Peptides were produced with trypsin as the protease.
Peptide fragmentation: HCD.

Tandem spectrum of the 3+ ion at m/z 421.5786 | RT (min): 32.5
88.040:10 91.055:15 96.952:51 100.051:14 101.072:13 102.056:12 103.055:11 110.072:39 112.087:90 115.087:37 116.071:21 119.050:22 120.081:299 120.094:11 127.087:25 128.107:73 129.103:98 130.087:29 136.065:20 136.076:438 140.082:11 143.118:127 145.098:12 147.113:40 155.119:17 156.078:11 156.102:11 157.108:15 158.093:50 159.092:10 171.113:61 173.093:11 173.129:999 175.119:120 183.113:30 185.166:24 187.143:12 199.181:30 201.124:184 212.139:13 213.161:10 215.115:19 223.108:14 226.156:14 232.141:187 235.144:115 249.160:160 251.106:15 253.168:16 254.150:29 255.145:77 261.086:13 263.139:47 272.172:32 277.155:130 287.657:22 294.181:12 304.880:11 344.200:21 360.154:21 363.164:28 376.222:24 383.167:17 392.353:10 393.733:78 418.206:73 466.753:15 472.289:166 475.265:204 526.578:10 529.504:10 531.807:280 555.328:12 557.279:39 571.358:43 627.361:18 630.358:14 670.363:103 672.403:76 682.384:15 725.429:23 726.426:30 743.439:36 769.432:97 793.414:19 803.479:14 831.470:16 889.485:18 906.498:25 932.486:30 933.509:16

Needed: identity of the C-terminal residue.
That is arginine (R).

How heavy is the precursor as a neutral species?
In daltons, 1261.714, from (m/z − 1.00728) × 3.

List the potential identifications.
SLLYVIRGEGR 99%

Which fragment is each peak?
* 102.06 = E immonium
* 112.09 = R-NH3 immonium
* 136.08 = Y immonium
* 157.11 = y1-H2O
* 158.09 = y1-NH3
* 173.13 = a2
* 175.12 = y1
* 183.11 = b2-H2O
* 185.17 = int(VI-CO)
* 201.12 = b2
* 213.16 = int(VI)
* 215.12 = y2-NH3
* 232.14 = y2
* 235.14 = int(YV-CO)
* 249.16 = int(LY-CO)
* 263.14 = int(YV)
* 277.16 = int(LY)
* 287.66 = y5++
* 344.20 = y6++
* 376.22 = int(LYV)
* 393.73 = y7++
* 418.21 = y4
* 466.75 = y8-NH3++
* 475.27 = y8++
* 531.81 = y9++
* 557.28 = y5-NH3
* 670.36 = y6-NH3
* 769.43 = y7-NH3

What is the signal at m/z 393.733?
m/z 393.733 corresponds to y7++, i.e. the last 7 residues (VIRGEGR), charge 2+.